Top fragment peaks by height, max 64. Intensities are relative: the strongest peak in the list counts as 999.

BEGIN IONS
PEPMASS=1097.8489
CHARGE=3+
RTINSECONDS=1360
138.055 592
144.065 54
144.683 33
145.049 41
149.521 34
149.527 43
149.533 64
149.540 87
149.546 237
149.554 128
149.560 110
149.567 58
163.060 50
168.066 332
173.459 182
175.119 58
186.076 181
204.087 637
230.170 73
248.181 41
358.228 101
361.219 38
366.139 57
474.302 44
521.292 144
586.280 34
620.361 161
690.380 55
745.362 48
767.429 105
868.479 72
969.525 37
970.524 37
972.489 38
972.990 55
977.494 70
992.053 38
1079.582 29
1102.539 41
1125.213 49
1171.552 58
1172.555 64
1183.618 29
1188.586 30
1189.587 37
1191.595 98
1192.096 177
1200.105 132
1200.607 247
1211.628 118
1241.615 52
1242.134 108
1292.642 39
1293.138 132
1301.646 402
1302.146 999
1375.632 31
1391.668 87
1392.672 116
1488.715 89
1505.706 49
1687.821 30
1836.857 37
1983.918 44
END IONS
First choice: (tmt)-QYVFTTQNPN(HexNAc2Hex3)GTESEISVR
How sure: 90%
Precursor error: +3.3 ppm
Share of listed intensity explained: 67%
Protein match: Equatorin (EQTN, Q9NQ60)
Location: 67-85
Organism: Homo sapiens
Peak identities: 1302.15 (Y1²⁺ isotope), 204.09 (ox HexNAc), 138.06 (ox HexNAc fragment), 1301.65 (Y1²⁺), 168.07 (ox HexNAc-2H2O), 1200.61 (Y0²⁺ isotope), 186.08 (ox HexNAc-H2O), 620.36 (b(3)), 521.29 (b(2)), 1200.11 (Y0²⁺), 1211.63 (b(8)), 767.43 (b(4)), 358.23 (b(1)), 230.17 (tag ion), 868.48 (b(5)), 977.49 (y(9)), 1172.56 (y(11)-NH3 isotope), 1171.55 (y(11)-NH3), 175.12 (y(1)), 366.14 (ox HexHexNAc), 690.38 (y(6)), 144.07 (ox HexNAc fragment), 474.30 (y(4)), 361.22 (y(3)), 1189.59 (y(11) isotope), 970.52 (b(6) isotope), 969.53 (b(6)), 586.28 (y(11)-NH3²⁺), 1188.59 (y(11)), 1079.58 (b(7)-H2O)

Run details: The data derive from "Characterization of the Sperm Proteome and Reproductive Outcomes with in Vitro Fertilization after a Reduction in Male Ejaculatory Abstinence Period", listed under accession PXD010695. Sample: Homo sapiens. Conditions of this sample: material: sperm from semen; clinical group: normal. Proteolytic enzyme: trypsin. The mass spectrometer used was Orbitrap Fusion, with HCD as the fragmentation method.